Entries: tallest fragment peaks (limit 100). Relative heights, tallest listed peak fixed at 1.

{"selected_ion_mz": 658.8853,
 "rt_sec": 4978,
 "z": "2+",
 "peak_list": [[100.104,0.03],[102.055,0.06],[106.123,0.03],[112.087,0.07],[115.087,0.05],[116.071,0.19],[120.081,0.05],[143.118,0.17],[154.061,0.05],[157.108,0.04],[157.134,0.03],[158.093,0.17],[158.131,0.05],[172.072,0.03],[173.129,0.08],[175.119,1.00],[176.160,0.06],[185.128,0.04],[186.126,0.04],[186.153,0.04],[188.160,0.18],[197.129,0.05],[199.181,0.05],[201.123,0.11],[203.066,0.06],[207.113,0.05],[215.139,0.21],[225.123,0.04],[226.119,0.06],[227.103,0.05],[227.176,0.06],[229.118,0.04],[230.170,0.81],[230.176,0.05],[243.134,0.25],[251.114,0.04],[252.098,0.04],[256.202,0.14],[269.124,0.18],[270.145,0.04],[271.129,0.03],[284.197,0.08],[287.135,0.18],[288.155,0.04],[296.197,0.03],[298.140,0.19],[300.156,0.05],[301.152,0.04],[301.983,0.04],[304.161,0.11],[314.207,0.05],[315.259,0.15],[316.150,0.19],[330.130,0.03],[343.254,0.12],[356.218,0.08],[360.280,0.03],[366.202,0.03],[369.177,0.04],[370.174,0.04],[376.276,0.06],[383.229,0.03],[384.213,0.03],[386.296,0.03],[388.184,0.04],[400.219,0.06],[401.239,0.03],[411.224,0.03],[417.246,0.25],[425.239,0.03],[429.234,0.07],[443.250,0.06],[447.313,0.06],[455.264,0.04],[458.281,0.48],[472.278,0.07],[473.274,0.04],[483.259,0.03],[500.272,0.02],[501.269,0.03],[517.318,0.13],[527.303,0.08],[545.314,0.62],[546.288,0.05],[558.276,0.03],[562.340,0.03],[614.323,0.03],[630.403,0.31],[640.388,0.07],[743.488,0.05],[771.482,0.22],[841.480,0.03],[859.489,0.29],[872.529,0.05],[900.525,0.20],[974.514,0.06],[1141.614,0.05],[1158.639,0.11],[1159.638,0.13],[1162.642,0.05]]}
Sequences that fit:
  [+229.1629]-LDSIIEIER (99%)
Theoretical neutral mass: 1315.7550 Da | Error: +0.8 ppm | Cleavages seen: 7 of 8 | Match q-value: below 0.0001 | Organism: Drosophila melanogaster | Order not fixed by the main ion series: none
Assigned peaks: E immonium at 102.055; R-NH3 immonium at 112.087; y1-H2O at 157.108; y1-NH3 at 158.093; internal SI-CO at 173.129; y1 at 175.119; internal II-CO at 199.181; internal SI at 201.123; internal DS at 203.066; internal IE-CO at 215.139; internal IE-H2O at 225.123; internal II at 227.176; cleaved tag at 230.170; internal IE at 243.134; y2-NH3 at 287.135; internal SII-H2O at 296.197; internal DSI-H2O at 298.140; y2 at 304.161; internal SII at 314.207; a1 at 315.259; internal DSI at 316.150; b1 at 343.254; internal IIE at 356.218; y3-NH3 at 400.219; y3 at 417.246; internal DSII at 429.234; internal SIIE at 443.250; b2 at 458.281; a3 at 517.318; b3-H2O at 527.303; b3 at 545.314; y4 at 546.288; b4-H2O at 640.388; a5 at 743.488; b5 at 771.482; y7-H2O at 841.480; y7 at 859.489; a6 at 872.529; b6 at 900.525; y8 at 974.514

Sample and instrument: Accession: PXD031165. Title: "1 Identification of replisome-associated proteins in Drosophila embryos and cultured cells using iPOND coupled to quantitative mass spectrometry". The sample comes from Drosophila melanogaster. The sample: material: whole embryos; time: 3-5 h after egg laying (post-MZT); extract: iPOND streptavidin pull-down of EdU-labelled nascent chromatin; multiplexed conditions: EdU pulse and thymidine chase replicates. Peptides were produced with trypsin as the protease. Fragmentation technique: HCD.